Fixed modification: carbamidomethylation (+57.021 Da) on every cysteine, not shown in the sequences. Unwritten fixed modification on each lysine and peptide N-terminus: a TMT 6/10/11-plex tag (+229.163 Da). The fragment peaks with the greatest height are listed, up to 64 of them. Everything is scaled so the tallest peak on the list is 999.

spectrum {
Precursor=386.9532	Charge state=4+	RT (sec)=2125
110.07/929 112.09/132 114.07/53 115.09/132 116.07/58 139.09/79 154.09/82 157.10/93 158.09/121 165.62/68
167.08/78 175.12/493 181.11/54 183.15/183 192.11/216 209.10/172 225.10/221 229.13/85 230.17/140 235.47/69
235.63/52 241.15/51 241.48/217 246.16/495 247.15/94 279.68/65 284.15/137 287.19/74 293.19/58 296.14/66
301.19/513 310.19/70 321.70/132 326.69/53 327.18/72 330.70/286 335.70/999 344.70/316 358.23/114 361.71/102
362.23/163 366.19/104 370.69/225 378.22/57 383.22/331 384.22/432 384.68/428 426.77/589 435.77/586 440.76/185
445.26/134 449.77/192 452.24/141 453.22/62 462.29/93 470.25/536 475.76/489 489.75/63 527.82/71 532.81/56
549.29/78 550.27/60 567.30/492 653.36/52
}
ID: QSRS(ph)PLPSHAR
Confidence in the match: 99%
PTMs: phosphorylation on S4
Elemental formula: C59[13C]4H107N21[15N]O21P
Mass error: +0.9 ppm
Intensity explained: 62%
Source protein: Isoform 4 of Myelin basic protein (Mbp, P04370-4)
Residues: 63-73
Species: Mus musculus
Residues whose order the peaks leave open: P5-L6
Peak labels:
110.07 imm. H
112.09 imm. R-NH3
158.09 y(1)-NH3
175.12 y(1)
181.11 int(HA-CO)
192.11 y(3)(2+)
209.10 int(HA)
225.10 int(SH)
229.13 y(2)-NH3
230.17 tag ion
235.63 y(4)(2+)
246.16 y(2)
284.15 y(5)(2+)
296.14 int(SHA)
301.19 b(3)(2+)
335.70 b(4)-H3PO4(2+)
358.23 b(1)
366.19 y(3)-NH3
383.22 y(3)
384.22 b(5)-H3PO4(2+)
384.68 b(4)(2+)
440.76 b(6)-H3PO4(2+)
445.26 b(2)
452.24 y(4)-H2O
453.22 y(4)-NH3
470.25 y(4)
489.75 b(6)(2+)
532.81 b(8)-H3PO4(2+)
549.29 y(5)-H2O
550.27 y(5)-NH3
567.30 y(5)

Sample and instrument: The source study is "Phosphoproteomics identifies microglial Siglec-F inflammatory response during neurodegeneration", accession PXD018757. Biological source: Mus musculus. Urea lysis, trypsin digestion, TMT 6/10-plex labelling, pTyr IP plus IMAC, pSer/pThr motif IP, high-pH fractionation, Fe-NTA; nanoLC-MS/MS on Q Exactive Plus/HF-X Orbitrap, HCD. Experimental condition: method: TMT labelled, phosphopeptide enrichment, LC-MS/MS. Proteolysis was carried out with trypsin. The technique used to fragment the peptides was HCD.